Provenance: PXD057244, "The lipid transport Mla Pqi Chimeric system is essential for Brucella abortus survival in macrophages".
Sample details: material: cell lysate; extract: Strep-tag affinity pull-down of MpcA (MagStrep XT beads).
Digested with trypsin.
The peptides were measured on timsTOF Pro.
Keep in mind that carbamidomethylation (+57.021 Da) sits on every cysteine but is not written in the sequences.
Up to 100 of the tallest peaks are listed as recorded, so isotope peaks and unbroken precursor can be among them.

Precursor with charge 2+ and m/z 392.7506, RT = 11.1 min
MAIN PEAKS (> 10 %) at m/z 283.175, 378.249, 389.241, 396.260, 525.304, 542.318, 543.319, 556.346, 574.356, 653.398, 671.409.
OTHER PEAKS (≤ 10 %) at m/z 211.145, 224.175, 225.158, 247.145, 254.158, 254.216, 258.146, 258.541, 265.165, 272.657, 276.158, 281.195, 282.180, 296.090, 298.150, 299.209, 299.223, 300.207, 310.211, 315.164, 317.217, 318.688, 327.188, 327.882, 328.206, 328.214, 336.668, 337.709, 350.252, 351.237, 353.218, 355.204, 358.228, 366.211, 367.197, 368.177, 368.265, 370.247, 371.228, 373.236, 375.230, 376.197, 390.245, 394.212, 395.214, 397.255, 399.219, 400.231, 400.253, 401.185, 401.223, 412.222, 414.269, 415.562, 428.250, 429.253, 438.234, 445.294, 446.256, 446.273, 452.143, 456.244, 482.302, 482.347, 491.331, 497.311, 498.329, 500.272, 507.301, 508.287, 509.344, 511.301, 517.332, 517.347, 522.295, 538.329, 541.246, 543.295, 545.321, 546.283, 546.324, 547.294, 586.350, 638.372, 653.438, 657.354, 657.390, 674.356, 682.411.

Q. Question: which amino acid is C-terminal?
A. It is lysine (K).

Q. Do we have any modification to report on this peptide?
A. Modifications to report: none.

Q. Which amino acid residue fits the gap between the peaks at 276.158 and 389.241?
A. The two peaks differ by 113.083; this matches leucine or isoleucine (L/I), residue mass 113.084.

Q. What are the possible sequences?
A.
1. LPGKLEK - 0.99

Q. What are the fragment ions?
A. y6 (671.409) | y5 (574.356) | internal PGKLE (525.304) | b4-18 (378.249) | b4 (396.260) | y6-18 (653.398) | y5-18 (556.346) | y3 (389.241) | internal PGK (283.175) | internal GKLE (428.250) | y3 iso1 (390.245) | y2-18 (258.146) | y3-18 (371.228) | y2 (276.158) | internal GKLE iso1 (429.253) | y4 (517.332) | a4 (368.265) | internal GKL (299.209) | b2 (211.145) | b5-18 (491.331) | b5 (509.344)

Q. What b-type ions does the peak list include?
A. b2, b4 and b5.

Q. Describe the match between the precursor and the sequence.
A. The theoretical m/z is 392.7500, which gives an error of +1.5 ppm.